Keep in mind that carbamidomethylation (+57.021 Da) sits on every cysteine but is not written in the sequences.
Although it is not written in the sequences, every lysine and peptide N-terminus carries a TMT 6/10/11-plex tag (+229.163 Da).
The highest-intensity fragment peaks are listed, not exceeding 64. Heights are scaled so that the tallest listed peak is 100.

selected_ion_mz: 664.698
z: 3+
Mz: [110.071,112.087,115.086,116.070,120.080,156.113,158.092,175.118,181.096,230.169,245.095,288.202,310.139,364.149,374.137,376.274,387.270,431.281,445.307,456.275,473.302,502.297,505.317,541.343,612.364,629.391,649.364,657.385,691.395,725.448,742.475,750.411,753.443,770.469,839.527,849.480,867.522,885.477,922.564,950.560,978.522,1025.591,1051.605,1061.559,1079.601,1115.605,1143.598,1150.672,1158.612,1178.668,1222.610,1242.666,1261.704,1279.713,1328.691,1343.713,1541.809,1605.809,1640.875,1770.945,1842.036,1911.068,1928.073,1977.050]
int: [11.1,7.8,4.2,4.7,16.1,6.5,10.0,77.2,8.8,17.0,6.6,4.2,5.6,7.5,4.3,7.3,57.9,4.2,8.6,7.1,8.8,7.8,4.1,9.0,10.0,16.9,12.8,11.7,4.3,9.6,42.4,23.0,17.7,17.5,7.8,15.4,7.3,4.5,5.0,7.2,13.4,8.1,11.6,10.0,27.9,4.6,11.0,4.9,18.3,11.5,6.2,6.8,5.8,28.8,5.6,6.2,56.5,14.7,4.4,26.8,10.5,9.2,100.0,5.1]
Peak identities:
m/z 175.12: y1
m/z 387.27: y3
m/z 1541.81: b12-CH4SO
m/z 742.48: a5
m/z 1279.71: b10-CH4SO
m/z 1079.60: b8-CH4SO
m/z 750.41: y6
m/z 1158.61: y10-CH4SO
m/z 753.44: b5-NH3
m/z 770.47: b5
m/z 230.17: cleaved tag
m/z 629.39: a4
m/z 120.08: F immonium
m/z 849.48: y7
m/z 1605.81: b12
m/z 978.52: y8
m/z 649.36: y5
m/z 657.39: b4
m/z 1178.67: b9-CH4SO
m/z 1143.60: b8
m/z 158.09: y1-NH3
m/z 1061.56: y9-CH4SO
m/z 473.30: b2
m/z 445.31: a2
m/z 502.30: y4
m/z 839.53: a6
m/z 112.09: R-NH3 immonium
m/z 364.15: internal TFD
m/z 867.52: b6
m/z 950.56: b7-CH4SO
m/z 456.28: b2-NH3
m/z 1242.67: b9
m/z 1222.61: y10
m/z 1343.71: b10
m/z 1115.61: a8
m/z 1640.88: b13-CH4SO
m/z 374.14: internal PM(+15.99)E
m/z 288.20: y2
Putative IDs:
1) SRPSLPM(+15.99)EVTFDVLR [99%]
Modified residues: oxidation on M7 | Formula: C85[13C]4H147N22[15N]O26S | Monoisotopic mass: 1991.0713 Da | Intensity explained: 68% | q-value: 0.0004 | Species: Nematostella vectensis

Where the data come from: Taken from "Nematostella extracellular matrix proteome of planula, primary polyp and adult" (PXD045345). The origin of the sample is Nematostella vectensis. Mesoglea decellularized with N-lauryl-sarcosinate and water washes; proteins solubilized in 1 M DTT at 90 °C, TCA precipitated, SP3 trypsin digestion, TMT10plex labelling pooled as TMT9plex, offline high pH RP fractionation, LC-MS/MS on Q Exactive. The protease used was trypsin. The data come from Q Exactive.